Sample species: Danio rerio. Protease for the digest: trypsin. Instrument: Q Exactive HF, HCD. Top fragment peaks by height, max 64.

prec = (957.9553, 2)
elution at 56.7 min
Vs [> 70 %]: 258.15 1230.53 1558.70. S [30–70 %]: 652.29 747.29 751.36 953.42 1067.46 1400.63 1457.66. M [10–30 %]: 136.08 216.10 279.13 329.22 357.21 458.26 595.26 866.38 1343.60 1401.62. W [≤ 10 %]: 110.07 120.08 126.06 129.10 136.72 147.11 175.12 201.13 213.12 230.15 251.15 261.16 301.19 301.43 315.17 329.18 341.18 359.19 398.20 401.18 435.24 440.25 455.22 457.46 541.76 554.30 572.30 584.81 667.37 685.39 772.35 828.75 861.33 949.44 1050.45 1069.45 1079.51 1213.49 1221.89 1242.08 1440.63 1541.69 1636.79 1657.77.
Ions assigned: y1-H2O (129.10), Y immonium (136.08), y1 (147.11), b2 (201.13), a3 (230.15), b3 (258.15), a4 (329.22), b4 (357.21), b5-H2O (440.25), b5 (458.26), precursor-NH3²⁺ (949.44), y12-NH3 (1440.63), y12 (1457.66), b14 (1541.69), y13 (1558.70), y14 (1657.77)
Assignment: ISGVTM[Oxidation]EDAGQYIC[Carbamidomethyl]RAK
ID confidence: tentative, 50%